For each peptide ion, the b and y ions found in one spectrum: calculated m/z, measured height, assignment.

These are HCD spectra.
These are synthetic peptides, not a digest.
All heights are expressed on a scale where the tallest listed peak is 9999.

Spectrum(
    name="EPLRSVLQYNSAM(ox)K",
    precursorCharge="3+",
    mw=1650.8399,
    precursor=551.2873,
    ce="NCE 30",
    mz_array=[970.466,923.531,857.382,795.472,761.906,729.324,713.380,682.388,656.838,566.260,485.737,452.217,365.185,294.148,147.113],
    intensity_array=[1698,755,3584,1321,377,9999,566,755,566,4904,377,3208,1321,1887,944],
    ion=["y(8)","b(8)","y(7)","b(7)","y(13) 2+","y(6)","y(12) 2+","b(6)","y(11) 2+","y(5)","y(8) 2+","y(4)","y(3)","y(2)","y(1)"]
)

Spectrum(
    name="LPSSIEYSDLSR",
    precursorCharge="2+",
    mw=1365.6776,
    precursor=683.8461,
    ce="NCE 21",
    mz_array=[1253.601,1156.548,1069.516,992.457,982.484,869.400,790.398,740.357,627.304,578.778,577.294,498.292,491.746,490.262,385.208,375.235,298.176,262.151,211.144,175.119],
    intensity_array=[200,1600,700,500,700,2800,300,1800,9999,400,1100,1300,200,400,800,900,700,200,1300,200],
    ion=["y(11)","y(10)","y(9)","b(9)","y(8)","y(7)","b(7)","y(6)","y(11) 2+","y(10) 2+","y(5)","b(5)","y(8) 2+","y(4)","b(4)","y(3)","b(3)","y(2)","b(2)","y(1)"]
)

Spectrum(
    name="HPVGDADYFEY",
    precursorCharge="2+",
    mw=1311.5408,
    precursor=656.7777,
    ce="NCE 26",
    mz_array=[1131.474,1002.432,855.363,692.300,577.273,506.236,501.719,458.192,428.185,334.187,311.124,235.119,182.081],
    intensity_array=[4799,6899,9999,2800,300,200,300,400,600,200,1000,500,4799],
    ion=["b(10)","b(9)","b(8)","b(7)","b(6)","b(5)","b(9) 2+","y(3)","b(8) 2+","b(3)","y(2)","b(2)","y(1)"]
)

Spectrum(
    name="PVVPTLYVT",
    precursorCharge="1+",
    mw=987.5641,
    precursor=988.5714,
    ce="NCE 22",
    mz_array=[869.513,792.450,770.445,693.382,607.381,494.297,393.250,296.197,197.128],
    intensity_array=[6000,1300,5297,9999,5000,700,200,700,200],
    ion=["b(8)","y(7)","b(7)","y(6)","b(6)","b(5)","b(4)","b(3)","b(2)"]
)